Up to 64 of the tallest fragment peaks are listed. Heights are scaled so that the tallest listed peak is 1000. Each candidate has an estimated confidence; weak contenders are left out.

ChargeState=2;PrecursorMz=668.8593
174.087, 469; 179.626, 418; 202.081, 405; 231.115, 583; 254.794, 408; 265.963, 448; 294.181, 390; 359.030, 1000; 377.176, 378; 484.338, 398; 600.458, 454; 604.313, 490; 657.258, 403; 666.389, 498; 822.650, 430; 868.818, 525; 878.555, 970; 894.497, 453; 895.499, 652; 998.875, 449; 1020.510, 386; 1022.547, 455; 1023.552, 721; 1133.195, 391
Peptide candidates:
1) NSIQDITSALFK	probable, 90%
Mods: none
Monoisotopic mass: 1335.7034 Da
Order not shown by the fragments: N1-S2, D5-I6, T7-L10, F11-K12
Matched peaks:
- a2, 174.087
- b2, 202.081
- y2, 294.181
- y6, 666.389
- y8, 894.497
- y9, 1022.547

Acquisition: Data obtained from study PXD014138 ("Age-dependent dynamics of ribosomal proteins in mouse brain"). Origin (species): Mus musculus. Sample details: strain: CD-1 IGS. The enzyme used for digestion was trypsin. MS instrument: Orbitrap Fusion.